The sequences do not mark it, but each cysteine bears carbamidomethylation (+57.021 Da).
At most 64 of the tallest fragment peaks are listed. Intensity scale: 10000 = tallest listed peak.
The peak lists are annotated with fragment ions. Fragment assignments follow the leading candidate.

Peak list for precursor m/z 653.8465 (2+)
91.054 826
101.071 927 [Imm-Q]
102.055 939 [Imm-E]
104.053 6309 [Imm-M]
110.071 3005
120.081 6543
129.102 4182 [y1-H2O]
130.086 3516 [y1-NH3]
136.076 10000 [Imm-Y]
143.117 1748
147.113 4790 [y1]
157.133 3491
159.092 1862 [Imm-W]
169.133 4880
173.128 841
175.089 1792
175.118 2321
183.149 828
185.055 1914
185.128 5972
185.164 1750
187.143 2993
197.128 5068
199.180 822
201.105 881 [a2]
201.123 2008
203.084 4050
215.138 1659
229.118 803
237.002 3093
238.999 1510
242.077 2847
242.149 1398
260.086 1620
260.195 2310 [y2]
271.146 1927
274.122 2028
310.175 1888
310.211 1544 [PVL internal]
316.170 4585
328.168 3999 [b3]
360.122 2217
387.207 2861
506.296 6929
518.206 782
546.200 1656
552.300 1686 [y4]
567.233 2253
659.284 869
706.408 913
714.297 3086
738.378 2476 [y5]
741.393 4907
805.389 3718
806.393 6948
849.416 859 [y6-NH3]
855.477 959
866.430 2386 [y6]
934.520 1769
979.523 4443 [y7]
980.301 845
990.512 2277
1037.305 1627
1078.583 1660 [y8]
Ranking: {"MPVLQWYEIK": "99%"}
Modified residues: none | Formula: C63H95N13O15S | Mass error: -0.5 ppm | Matched intensity: 32% | Bonds covered: 7 of 9 | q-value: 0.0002 | Observed mass: 1305.678 Da | Order not fixed by the main ion series: M1-P2, Y7-E8

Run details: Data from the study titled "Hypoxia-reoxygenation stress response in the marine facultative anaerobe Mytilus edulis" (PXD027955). In terms of species, the sample is from Mytilus edulis. Sample details: material: digestive gland mitochondria; extract: phosphoprotein enrichment; treatment: normoxic control. Digestion enzyme: trypsin. These spectra were measured on Q Exactive.